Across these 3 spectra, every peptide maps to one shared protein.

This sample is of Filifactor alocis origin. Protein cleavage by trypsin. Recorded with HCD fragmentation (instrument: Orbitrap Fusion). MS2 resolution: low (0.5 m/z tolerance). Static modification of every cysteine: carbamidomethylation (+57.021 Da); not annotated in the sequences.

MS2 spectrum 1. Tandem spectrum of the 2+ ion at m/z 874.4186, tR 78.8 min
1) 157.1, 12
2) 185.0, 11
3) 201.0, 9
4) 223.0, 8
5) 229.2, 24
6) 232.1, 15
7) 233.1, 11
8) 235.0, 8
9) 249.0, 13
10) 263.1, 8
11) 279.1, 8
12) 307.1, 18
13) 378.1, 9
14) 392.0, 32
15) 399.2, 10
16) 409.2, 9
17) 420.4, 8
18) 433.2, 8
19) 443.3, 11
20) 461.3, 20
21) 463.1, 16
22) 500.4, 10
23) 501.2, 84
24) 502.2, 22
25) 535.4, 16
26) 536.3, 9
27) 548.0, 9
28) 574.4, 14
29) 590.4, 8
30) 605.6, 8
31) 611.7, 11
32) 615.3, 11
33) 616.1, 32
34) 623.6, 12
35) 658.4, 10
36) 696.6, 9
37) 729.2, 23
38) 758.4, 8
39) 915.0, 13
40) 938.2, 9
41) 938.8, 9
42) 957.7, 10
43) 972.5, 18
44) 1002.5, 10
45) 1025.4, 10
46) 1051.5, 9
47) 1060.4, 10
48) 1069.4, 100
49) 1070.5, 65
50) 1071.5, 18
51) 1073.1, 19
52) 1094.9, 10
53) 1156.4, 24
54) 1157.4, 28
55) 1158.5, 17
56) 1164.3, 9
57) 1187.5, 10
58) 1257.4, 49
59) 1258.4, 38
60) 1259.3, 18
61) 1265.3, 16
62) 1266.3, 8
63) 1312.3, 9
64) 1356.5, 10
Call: IDYVTSPGWIDGPDGR [high, 99%]
Ions assigned: 157.1 -> y1-H2O, 201.0 -> a2, 229.2 -> b2, 232.1 -> y2, 392.0 -> b3, 463.1 -> a4, 501.2 -> y5, 502.2 -> y5 13C, 535.4 -> y10²⁺, 616.1 -> y6, 729.2 -> y7, 758.4 -> b7-H2O, 972.5 -> y9, 1069.4 -> y10, 1070.5 -> y10 13C, 1156.4 -> y11, 1257.4 -> y12, 1258.4 -> y12 13C, 1356.5 -> y13

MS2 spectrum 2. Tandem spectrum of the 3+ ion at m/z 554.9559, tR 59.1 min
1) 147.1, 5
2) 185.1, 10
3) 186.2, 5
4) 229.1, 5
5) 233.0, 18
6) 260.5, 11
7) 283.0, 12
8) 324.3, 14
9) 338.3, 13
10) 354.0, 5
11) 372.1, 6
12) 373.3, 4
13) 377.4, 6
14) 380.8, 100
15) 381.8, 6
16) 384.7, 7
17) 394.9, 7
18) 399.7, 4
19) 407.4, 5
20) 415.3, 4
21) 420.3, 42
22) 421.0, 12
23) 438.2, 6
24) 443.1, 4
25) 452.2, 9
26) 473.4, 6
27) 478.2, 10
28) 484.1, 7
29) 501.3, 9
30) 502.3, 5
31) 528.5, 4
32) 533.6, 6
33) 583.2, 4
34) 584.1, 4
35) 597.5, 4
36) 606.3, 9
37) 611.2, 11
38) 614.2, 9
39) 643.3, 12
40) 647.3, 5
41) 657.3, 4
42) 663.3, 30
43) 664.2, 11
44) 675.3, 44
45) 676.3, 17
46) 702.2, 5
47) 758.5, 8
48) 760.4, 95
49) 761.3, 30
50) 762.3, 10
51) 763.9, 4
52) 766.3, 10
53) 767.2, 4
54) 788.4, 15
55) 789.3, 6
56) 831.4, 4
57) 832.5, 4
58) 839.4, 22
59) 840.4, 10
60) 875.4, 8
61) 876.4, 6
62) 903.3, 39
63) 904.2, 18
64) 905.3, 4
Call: M[Oxidation]IREEIDPGQAFIK [high, 99%]
Ions assigned: 147.1 -> y1, 233.0 -> a2, 338.3 -> b5²⁺, 380.8 -> y7²⁺, 438.2 -> y8²⁺, 452.2 -> b7²⁺, 478.2 -> y4, 606.3 -> y5, 657.3 -> b5-H2O, 663.3 -> y6, 664.2 -> y6 13C, 675.3 -> b5, 676.3 -> b5 13C, 758.5 -> y13²⁺, 760.4 -> y7, 761.3 -> y7 13C, 788.4 -> b6, 789.3 -> b6 13C, 875.4 -> y8, 876.4 -> y8 13C, 903.3 -> b7, 904.2 -> b7 13C

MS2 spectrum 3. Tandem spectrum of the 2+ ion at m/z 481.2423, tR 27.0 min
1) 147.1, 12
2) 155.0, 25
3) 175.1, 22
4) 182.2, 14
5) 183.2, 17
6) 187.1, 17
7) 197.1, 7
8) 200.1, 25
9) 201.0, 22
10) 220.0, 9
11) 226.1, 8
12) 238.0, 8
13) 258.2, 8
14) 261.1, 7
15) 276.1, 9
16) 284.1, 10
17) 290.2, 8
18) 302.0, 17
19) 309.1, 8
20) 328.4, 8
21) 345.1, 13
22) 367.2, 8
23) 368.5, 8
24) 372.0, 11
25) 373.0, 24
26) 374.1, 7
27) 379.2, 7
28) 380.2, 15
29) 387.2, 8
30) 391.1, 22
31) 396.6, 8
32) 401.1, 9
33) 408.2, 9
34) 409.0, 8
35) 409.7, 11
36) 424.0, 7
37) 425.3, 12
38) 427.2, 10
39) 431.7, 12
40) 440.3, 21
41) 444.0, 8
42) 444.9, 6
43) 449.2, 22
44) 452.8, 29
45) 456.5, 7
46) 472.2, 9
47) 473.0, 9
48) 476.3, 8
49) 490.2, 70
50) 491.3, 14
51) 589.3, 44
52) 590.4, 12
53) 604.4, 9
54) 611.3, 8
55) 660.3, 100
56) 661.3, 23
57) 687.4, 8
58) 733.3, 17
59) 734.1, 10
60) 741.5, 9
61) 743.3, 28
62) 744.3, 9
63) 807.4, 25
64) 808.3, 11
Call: GPM[Oxidation]AVVTDR [high, 99%]
Ions assigned: 155.0 -> b2, 175.1 -> y1, 284.1 -> b3-H2O, 290.2 -> y2, 302.0 -> b3, 373.0 -> b4, 391.1 -> y3, 452.8 -> y8²⁺, 490.2 -> y4, 491.3 -> y4 13C, 589.3 -> y5, 590.4 -> y5 13C, 660.3 -> y6, 661.3 -> y6 13C, 807.4 -> y7, 808.3 -> y7 13C

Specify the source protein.
Glutaconate CoA-transferase subunit B (gctB, D6GTN2).

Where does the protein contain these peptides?
IDYVTSPGWIDGPDGR (162-177), GPMAVVTDR (187-195), MIREEIDPGQAFIK (247-260).

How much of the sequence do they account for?
39 of 265 residues; coverage 15%.